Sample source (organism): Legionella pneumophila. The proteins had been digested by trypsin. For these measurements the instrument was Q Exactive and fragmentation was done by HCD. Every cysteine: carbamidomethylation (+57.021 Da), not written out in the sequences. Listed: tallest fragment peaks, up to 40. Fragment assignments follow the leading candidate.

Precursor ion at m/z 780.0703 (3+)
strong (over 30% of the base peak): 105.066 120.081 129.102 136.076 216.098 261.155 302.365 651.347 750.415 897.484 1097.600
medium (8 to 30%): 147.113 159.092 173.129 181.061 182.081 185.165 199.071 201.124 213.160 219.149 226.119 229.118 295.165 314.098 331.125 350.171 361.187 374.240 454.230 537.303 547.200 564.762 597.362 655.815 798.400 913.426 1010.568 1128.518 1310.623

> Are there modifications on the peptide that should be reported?
The answer is no.

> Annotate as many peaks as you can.
120.081: immonium F
129.102: y1-18
136.076: immonium Y
147.113: y1
173.129: internal-LS-28
199.071: b2-17
201.124: internal-LS
216.098: b2
226.119: internal-PQ
229.118: internal-LD
261.155: y2
314.098: b3-17
331.125: b3
361.187: internal-FVN
374.240: y3
454.230: internal-PQLD
537.303: y4
547.200: b5
564.762: b10^2+
651.347: y5
655.815: b12-18^2+
750.415: y6
897.484: y7
1010.568: y8
1097.600: y9
1128.518: b10
1310.623: b12-18

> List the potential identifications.
SQDSEKPQLDLSIFVNYLNK (firm)

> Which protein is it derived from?
DUF945 domain-containing protein (JBK99_07375, A0A4V4P5E0), residues 142 to 161 (not unique: other genes encoding it, 4).